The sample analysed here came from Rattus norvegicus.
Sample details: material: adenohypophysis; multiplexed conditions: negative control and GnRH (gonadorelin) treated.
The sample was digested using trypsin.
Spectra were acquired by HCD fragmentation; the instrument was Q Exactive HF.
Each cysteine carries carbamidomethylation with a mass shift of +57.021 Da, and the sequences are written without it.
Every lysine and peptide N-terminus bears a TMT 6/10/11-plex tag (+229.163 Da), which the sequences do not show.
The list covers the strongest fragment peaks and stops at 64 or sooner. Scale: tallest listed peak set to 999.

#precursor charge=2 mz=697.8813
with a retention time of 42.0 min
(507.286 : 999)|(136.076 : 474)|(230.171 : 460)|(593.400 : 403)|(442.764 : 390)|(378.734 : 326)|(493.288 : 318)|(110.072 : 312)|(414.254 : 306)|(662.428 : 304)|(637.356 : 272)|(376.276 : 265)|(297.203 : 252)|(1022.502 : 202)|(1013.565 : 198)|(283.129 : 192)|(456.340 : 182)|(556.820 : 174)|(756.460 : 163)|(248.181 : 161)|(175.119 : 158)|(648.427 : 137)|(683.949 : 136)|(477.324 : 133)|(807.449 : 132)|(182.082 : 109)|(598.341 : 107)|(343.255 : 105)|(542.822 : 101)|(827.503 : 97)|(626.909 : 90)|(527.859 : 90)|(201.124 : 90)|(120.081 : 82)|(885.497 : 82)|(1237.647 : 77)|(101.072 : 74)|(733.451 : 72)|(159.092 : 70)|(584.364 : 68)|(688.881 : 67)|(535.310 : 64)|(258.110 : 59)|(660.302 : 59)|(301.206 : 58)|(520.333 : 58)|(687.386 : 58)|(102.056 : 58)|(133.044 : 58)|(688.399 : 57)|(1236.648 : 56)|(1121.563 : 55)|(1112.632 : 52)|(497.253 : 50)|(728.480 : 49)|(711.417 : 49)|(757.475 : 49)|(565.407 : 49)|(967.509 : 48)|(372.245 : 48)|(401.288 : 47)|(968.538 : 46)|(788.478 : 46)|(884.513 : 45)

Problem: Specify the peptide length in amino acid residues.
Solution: Its length is 10 residues.

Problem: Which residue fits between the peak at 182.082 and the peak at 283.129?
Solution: A gap of 101.047 fits threonine (T), residue mass 101.048.

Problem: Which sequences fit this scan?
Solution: LLHYAGEVTY (0.99)

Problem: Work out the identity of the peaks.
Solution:
* 102.056 = immonium E
* 110.072 = immonium H
* 136.076 = immonium Y
* 182.082 = y1
* 201.124 = int. VT
* 230.171 = tag ion
* 258.110 = int. AGE
* 283.129 = y2
* 343.255 = b1
* 414.254 = b5^2
* 442.764 = b6^2
* 456.340 = b2
* 507.286 = b7^2
* 556.820 = b8^2
* 565.407 = a3
* 593.400 = b3
* 598.341 = b9-H2O^2
* 688.881 = prec-H2O^2
* 756.460 = b4
* 827.503 = b5
* 884.513 = b6
* 1013.565 = b7
* 1112.632 = b8